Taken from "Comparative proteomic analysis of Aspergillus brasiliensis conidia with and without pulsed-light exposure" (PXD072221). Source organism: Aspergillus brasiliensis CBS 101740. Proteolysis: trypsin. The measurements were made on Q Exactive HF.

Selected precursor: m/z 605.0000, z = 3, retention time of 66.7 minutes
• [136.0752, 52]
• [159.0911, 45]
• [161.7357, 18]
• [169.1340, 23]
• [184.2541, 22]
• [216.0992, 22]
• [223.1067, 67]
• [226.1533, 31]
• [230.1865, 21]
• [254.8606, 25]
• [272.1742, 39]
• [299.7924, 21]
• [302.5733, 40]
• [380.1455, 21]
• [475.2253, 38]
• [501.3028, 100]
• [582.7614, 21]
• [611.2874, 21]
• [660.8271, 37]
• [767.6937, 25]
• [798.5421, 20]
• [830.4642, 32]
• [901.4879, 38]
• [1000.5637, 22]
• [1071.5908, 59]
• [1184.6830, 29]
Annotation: y4 (501.3028) | y10 (1071.5908) | imm. W (159.0911) | y8 (901.4879) | y7 (830.4642) | internal-PK (226.1533) | y11 (1184.6830) | y9 (1000.5637) | b3 (216.0992) | b7-H2O (611.2874)
Peptide: GGTGGIWIAVADTLPKEK
Estimated probability: 90%
Formula: C82H133N21O25
Monoisotopic mass: 1811.9781 Da
Share of listed intensity explained: 45%
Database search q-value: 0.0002
Organism: Aspergillus brasiliensis
Order taken from the database: G1-T3, G4-W7, D12-L14, P15-K18